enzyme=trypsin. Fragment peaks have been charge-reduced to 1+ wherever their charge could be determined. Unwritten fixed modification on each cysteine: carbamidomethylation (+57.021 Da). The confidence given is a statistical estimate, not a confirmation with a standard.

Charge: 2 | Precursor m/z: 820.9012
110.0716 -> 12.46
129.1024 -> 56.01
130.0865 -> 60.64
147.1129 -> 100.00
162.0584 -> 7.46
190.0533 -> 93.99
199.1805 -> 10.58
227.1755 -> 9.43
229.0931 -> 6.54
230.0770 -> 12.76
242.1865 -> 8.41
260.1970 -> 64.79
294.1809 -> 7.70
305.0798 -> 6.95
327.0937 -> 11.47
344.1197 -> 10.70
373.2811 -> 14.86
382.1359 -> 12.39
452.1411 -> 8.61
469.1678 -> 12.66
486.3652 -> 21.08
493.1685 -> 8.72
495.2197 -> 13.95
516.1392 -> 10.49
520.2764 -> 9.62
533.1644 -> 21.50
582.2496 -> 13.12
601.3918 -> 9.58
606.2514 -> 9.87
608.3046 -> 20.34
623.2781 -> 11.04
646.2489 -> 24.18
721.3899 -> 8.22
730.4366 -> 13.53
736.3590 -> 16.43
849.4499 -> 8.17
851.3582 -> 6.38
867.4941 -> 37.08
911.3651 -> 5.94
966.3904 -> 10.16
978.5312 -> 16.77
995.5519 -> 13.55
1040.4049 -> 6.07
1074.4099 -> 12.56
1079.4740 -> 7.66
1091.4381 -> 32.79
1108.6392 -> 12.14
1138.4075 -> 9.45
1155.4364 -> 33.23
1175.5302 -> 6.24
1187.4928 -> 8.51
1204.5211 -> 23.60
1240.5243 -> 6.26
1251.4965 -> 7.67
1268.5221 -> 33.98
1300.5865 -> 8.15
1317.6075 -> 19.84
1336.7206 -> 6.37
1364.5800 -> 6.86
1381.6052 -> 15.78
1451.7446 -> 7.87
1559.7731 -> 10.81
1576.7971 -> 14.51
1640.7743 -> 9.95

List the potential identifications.
#1 (ac)-M(ox)DNNLQHEDLLIK 0.99

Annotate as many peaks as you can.
147.11 [y1], 190.05 [b1], 260.20 [y2], 130.09 [y1-NH3], 129.10 [y1-H2O], 867.49 [y7], 1268.52 [b10], 1155.44 [b9], 1091.44 [b9-CH4SO], 646.25 [b5], 1204.52 [b10-CH4SO], 533.16 [b4], 486.37 [y4], 1317.61 [b11-CH4SO], 978.53 [y8-NH3], 1381.61 [b11], 373.28 [y3], 495.22 [int HEDL], 995.55 [y8], 730.44 [y6], 582.25 [b5-CH4SO], 230.08 [int DN], 469.17 [b4-CH4SO], 110.07 [immonium H], 382.14 [int HED], 1108.64 [y9], 344.12 [int DNN], 199.18 [int LL-CO], 516.14 [b4-NH3], 601.39 [y5], 1138.41 [b9-NH3], 227.18 [int LL], 242.19 [y2-H2O], 1451.74 [y12], 1251.50 [b10-NH3], 162.06 [a1], 305.08 [b2], 1364.58 [b11-NH3], 229.09 [int NN], 1336.72 [y11], 1240.52 [a10], 1040.40 [b8], 911.37 [b7]

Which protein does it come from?
NEDD8 ultimate buster 1-like (LOC118271503, A0A9R0DR58, Spodoptera frugiperda), residues 1 to 13.